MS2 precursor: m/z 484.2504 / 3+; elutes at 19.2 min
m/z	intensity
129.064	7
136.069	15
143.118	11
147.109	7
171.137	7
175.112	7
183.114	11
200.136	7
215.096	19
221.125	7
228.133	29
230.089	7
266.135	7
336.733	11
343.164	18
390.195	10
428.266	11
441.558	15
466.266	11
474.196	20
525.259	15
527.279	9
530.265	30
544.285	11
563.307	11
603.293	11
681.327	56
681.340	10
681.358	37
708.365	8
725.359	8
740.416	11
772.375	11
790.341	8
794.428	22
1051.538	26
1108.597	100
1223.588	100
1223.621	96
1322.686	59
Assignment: GAVDGGLSIPHGTNR
Confidence: high
Modified residues: none
Formula: C60H99N21O21
Theoretical neutral mass: 1449.7324 Da
Explained intensity: 41%
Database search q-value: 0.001
Measured neutral mass: 1449.729 Da
Stretches of unproven order: G1-A2, G5-S8, P10-R15
Assignments:
129.064	7	b2
136.069	15	?
143.118	11	?
147.109	7	?
171.137	7	?
175.112	7	?
183.114	11	?
200.136	7	a3
215.096	19	?
221.125	7	?
228.133	29	b3
230.089	7	?
266.135	7	?
336.733	11	?
343.164	18	b4
390.195	10	?
428.266	11	?
441.558	15	?
466.266	11	?
474.196	20	?
525.259	15	?
527.279	9	?
530.265	30	?
544.285	11	?
563.307	11	?
603.293	11	y12-H2O++
681.327	56	?
681.340	10	y6
681.358	37	?
708.365	8	?
725.359	8	?
740.416	11	?
772.375	11	?
790.341	8	?
794.428	22	y7
1051.538	26	?
1108.597	100	y11
1223.588	100	?
1223.621	96	y12
1322.686	59	y13

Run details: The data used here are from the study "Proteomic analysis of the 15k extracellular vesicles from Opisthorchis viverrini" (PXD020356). Biological source: Opisthorchis viverrini. Sample conditions: material: extracellular vesicles pelleting at 15,000 g (microvesicles); extract: EV cargo (luminal) proteins. Proteins were proteolysed with trypsin. The instrument was TripleTOF 6600.